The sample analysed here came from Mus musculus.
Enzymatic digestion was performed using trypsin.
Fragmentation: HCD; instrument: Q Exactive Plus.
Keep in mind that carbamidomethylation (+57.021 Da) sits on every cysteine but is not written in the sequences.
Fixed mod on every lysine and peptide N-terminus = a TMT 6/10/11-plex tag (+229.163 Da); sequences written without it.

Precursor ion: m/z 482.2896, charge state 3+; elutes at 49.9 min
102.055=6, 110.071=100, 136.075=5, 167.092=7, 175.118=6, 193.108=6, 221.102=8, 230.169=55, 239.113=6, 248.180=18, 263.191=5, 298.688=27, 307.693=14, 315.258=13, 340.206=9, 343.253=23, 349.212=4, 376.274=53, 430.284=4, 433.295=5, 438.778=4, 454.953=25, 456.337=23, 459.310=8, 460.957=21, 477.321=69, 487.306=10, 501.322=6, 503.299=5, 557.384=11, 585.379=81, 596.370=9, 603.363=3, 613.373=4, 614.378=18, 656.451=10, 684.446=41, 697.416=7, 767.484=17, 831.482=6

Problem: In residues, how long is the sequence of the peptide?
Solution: 8 residues in total.

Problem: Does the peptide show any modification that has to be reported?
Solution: Yes, the peptide bears oxidation on M5.

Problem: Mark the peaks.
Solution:
mz,ion
376.274,y1 +K
477.321,y2 +T
614.378,y3 +H
307.693,y3(2+)
343.253,b1 +I
456.337,b2 +L
585.379,b3 +E
684.446,b4 +V
831.482,b5 +M(ox)
459.310,y2-H2O
596.370,y3-H2O
298.688,y3-H2O(2+)
697.416,y4-CH4SO
767.484,b5-CH4SO
315.258,a1
557.384,a3
656.451,a4
460.957,precursor-CH4SO(3+)
221.102,internal-HT-H2O
239.113,internal-HT
102.055,immonium E
110.071,immonium H
230.169,intact tag

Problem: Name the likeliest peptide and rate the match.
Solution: ILEVM(ox)HTK
Conf.: high, 99%

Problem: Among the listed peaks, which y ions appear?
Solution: y1, y2 and y3.

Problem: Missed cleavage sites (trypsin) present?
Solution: Missed sites: 0.

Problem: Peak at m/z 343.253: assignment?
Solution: What appears at m/z 343.253 is b1, namely the first residue (I), charge 1+.